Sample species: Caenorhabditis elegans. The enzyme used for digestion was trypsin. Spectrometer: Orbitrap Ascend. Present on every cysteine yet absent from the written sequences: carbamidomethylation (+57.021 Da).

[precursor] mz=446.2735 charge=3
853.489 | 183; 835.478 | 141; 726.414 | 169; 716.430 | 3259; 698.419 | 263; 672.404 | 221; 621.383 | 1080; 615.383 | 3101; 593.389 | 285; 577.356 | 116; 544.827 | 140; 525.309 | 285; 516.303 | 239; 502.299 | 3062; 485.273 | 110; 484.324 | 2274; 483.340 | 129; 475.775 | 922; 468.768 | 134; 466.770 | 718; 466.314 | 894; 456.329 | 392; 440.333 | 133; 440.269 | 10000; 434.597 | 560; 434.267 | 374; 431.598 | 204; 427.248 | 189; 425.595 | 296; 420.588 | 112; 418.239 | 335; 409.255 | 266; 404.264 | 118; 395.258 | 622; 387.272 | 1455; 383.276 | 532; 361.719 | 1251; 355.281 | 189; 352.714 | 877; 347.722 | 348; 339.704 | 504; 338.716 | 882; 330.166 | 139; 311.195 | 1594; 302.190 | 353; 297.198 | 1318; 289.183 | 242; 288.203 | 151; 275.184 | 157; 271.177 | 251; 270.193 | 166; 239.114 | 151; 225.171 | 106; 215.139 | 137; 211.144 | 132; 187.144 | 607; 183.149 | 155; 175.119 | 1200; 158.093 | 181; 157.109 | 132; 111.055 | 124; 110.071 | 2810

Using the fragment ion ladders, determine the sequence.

The precursor ion (m/z 446.2735, charge 3+) has a neutral mass of 1335.799 Da.

y-ion ladder, read starting at the C-terminus, from H2O plus a proton (19.018):
y1 175.119: +156.101 = R
y2 288.203: +113.084 = L/I
y3 387.272: +99.069 = V
y4 502.299: +115.027 = D
y5 615.383: +113.084 = L/I
y6 716.430: +101.047 = T
y7 853.489: +137.059 = H
Last y -> MH+ (whole peptide): 483.32 = residues not identified by this step

From a start of one proton (1.007), the b ions read from the N-terminal end:
b2 270.193: +269.186 = possibly L/I + R (order not shown)
b3 383.276: +113.083 = L/I
b4 484.324: +101.048 = T
b5 621.383: +137.059 = H

These singly charged ions give only part of the sequence: [269.186 Da]LTHTLDVLR. I and L are not distinguished.

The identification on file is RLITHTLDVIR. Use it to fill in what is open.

269.186: RL, 269.185 by calculation
The peptide's calculated mass is 1335.799 Da.

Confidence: 0.99
Annotated peaks:
- 110.071: H immonium
- 157.109: y(1)-H2O+
- 158.093: y(1)-NH3+
- 175.119: y(1)+
- 187.144: IT-CO internal
- 215.139: IT internal
- 239.114: TH internal
- 270.193: b(2)+
- 271.177: y(2)-NH3+
- 288.203: y(2)+
- 302.190: b(5)-H2O++
- 311.195: b(5)++
- 330.166: TLD internal
- 352.714: b(6)-H2O++
- 355.281: a(3)+
- 361.719: b(6)++
- 383.276: b(3)+
- 387.272: y(3)+
- 409.255: b(7)-H2O++
- 418.239: y(7)-H2O++
- 427.248: y(7)++
- 440.269: precursor-H2O+++
- 456.329: a(4)+
- 466.314: b(4)-H2O+
- 466.770: b(8)-H2O++
- 468.768: y(8)-H2O++
- 475.775: b(8)++
- 484.324: b(4)+
- 485.273: y(4)-NH3+
- 502.299: y(4)+
- 516.303: b(9)-H2O++
- 525.309: b(9)++
- 593.389: a(5)+
- 615.383: y(5)+
- 621.383: b(5)+
- 698.419: y(6)-H2O+
- 716.430: y(6)+
- 835.478: y(7)-H2O+
- 853.489: y(7)+